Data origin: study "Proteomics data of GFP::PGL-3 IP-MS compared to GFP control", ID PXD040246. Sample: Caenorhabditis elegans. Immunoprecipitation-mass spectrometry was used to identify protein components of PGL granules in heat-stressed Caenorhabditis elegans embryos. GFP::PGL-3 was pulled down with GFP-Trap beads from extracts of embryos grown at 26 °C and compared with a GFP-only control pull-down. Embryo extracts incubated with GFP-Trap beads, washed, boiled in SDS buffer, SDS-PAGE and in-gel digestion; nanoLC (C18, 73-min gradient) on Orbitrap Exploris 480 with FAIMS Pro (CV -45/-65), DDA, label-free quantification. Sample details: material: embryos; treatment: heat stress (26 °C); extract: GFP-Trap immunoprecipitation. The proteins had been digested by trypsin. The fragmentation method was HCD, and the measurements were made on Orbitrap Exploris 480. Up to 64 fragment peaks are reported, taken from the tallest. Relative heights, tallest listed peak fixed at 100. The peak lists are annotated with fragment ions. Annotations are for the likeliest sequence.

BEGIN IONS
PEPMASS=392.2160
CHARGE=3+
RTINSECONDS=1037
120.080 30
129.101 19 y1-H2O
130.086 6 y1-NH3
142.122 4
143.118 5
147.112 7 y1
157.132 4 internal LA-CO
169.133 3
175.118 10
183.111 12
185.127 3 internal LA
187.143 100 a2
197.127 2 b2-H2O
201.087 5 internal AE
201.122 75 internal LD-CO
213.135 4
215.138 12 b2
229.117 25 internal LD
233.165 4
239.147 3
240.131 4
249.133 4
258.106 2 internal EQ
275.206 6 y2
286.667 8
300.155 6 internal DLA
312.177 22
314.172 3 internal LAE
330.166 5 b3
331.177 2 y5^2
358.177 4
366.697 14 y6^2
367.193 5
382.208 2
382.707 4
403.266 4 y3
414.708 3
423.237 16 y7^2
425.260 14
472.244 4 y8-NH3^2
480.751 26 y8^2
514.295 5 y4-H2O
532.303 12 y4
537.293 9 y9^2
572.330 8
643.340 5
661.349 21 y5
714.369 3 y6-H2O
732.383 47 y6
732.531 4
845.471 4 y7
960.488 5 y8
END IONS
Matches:
1) TLDLAEEQKK	0.99
Modifications: none | Formula: C50H87N13O19 | Matched intensity: 74% | Bond coverage: 9 of 9 | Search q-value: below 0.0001 | Source protein: Laminin-like protein lam-2 (lam-2, Q18823) | Residues: 1265-1274